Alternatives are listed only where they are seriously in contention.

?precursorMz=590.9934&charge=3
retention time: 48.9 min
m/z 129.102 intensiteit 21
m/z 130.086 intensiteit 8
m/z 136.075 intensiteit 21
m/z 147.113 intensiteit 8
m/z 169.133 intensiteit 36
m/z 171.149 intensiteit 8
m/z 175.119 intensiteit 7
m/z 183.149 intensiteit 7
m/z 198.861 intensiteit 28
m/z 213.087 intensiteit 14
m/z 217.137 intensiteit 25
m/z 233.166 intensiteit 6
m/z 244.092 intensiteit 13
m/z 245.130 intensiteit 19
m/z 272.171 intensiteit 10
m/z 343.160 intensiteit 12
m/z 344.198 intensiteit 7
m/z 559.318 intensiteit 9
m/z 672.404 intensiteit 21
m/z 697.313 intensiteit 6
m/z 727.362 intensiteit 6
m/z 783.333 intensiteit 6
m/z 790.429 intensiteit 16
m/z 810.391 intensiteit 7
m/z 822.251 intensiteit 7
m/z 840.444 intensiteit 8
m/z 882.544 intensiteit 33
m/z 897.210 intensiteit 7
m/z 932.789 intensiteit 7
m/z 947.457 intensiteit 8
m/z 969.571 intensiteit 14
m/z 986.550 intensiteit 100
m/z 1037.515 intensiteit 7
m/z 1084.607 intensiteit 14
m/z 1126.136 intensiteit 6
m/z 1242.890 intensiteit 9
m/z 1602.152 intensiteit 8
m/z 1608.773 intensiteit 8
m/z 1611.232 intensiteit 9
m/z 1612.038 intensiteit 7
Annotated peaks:
* 129.102 = y1-H2O
* 130.086 = y1-NH3
* 147.113 = y1
* 217.137 = a2
* 245.130 = b2
* 343.160 = int. VDQ
* 344.198 = b3
* 790.429 = y7
* 986.550 = y9
Proposed sequence: LMVVDQVPVSAEDKIK
How sure: 90%
Modified residues: none
Formula: C78H135N19O25S
Theoretical neutral mass: 1769.9597 Da
Intensity explained: 38%
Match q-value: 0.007

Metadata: The analysed material came from Schistosoma mansoni. Sample conditions: material: esophageal fragment of adult worm; time: adult, 45 days after mouse infection. The enzyme used for digestion was trypsin. The mass spectrometer used for acquisition was Q Exactive HF.